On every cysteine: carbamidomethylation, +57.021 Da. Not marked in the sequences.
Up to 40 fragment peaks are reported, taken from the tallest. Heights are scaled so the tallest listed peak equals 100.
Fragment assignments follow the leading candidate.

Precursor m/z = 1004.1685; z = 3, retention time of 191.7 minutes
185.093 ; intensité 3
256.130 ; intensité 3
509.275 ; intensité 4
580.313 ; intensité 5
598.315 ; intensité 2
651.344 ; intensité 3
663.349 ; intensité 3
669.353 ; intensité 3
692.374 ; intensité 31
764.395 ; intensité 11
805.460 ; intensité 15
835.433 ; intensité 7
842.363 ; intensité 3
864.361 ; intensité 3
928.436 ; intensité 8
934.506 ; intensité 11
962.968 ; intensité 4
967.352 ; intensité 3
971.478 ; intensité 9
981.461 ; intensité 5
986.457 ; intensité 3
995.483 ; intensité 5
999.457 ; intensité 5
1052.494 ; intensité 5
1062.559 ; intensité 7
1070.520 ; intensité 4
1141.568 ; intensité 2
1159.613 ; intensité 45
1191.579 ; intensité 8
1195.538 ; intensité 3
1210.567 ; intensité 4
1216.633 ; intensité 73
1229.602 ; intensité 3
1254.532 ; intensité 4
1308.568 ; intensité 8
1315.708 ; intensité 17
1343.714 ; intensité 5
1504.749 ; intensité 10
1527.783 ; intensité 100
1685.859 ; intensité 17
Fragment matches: y6 at 692.37, y7 at 805.46, y8 at 934.51, y10 at 1062.56, y11 at 1159.61, y11^2 at 580.31, y12 at 1216.63, y13 at 1315.71, y15 at 1527.78, y15^2 at 764.40, y17 at 1685.86, b2 at 185.09, b3 at 256.13, y20-H2O^2 at 962.97, y23-H2O^2 at 1070.52, b8-H2O at 663.35, b10-H2O at 835.43
Best candidate: [Acetyl]-AAAPLGSATAAGSDAAGTPDVGPGAELPYLGSR
Confidence: fairly confident, 90%
Modified residues: acetylation on the N-terminus; Mass error: +5.2 ppm; Backbone bonds with an ion: 11 of 32; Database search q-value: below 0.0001; From protein: FFD and TFG box motifs protein (BN1205_016880, B9PHG6); Protein positions: 2-34

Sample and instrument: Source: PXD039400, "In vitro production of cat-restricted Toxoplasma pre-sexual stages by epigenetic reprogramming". Organisms in this study: Homo sapiens and Toxoplasma gondii RH. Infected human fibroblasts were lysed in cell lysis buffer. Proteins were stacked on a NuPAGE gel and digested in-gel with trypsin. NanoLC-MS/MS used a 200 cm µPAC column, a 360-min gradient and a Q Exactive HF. Sample details: strain: RH AP2XII-1 mAID / AP2XI-2 mAID; material: infected human foreskin fibroblast cells; genotype: AP2XII-1 and AP2XI-2 conditional double knockdown (auxin-inducible degron); treatment: indole-3-acetic acid (AP2 depletion); time: 48 h; medium: DMEM with 10% fetal bovine serum. Cleaved with trypsin. The measurements were made on Q Exactive HF.